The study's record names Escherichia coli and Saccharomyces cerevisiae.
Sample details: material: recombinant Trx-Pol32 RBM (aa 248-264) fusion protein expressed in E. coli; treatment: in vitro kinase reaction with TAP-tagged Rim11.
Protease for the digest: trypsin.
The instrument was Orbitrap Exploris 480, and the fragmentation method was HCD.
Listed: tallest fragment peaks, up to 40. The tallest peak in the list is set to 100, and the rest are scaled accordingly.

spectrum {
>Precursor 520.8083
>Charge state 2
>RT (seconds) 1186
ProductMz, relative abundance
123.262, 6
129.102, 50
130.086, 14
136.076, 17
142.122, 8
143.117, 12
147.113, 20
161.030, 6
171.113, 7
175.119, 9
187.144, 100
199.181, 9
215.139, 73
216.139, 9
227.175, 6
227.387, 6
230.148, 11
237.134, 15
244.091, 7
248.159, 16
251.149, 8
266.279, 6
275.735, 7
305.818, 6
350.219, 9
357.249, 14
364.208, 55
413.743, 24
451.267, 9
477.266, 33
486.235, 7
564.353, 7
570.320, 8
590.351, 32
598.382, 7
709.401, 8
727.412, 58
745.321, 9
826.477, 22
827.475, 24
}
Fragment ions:
147.11 → y_1+
248.16 → y_2+
477.27 → y_4+
590.35 → y_5+
727.41 → y_6+
364.21 → y_6++
826.48 → y_7+
413.74 → y_7++
215.14 → b_2+
451.27 → b_4+
564.35 → b_5+
129.10 → y_1-H2O+
130.09 → y_1-NH3+
230.15 → y_2-H2O+
709.40 → y_6-H2O+
187.14 → a_2+
237.13 → internal VH
251.15 → internal HL
350.22 → internal LVH
Call: TLVHLTQTK (0.99)
Modifications: none; Elemental formula: C46H81N13O14; Monoisotopic mass: 1039.6026 Da; Error: -0.5 ppm; Bonds covered: 6 of 8; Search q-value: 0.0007; Taxon: Escherichia coli; Precursor neutral mass: 1039.602 Da; Residues the ladder does not order: T1-L2, T6-Q7